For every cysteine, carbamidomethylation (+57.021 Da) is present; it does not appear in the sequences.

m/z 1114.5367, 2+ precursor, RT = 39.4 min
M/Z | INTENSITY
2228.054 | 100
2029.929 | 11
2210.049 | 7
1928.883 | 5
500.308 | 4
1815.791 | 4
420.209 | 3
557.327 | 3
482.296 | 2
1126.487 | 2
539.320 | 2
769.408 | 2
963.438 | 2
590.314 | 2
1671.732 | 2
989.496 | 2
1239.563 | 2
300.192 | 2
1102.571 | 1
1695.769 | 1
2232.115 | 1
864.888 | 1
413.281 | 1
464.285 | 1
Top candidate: VVTLSGPDGYIYDEEGISGEK
Chance of being right: 0.50
Also possible: VVTISGPDGYIYDEEGISGEK (prob. 0.50)
Matched peaks (first sequence): y4 420.209; y6 590.314; y9 963.438; y10 1126.487; y11 1239.563; y15 1671.732; y16++ 864.888; y17 1815.791; y18 1928.883; y19 2029.929; b3 300.192; b4 413.281; b5 500.308; b6 557.327; b8 769.408; b10 989.496; b11 1102.571; b16 1695.769; b5-H2O 482.296; b6-H2O 539.320; precursor 2228.054

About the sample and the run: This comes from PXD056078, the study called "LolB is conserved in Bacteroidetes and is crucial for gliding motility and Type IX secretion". The sample analysed here came from Flavobacterium johnsoniae. Outer membrane fractions of Flavobacterium johnsoniae wild type and lolA1 or lolB1 deletion strains grown in rich CYE medium were compared by label-free proteomics. The aim was to see which outer membrane proteins and lipoproteins, especially gliding and Type IX secretion components, depend on LolA1 and LolB1. For digestion, trypsin was used. The mass spectrometer was timsTOF Pro.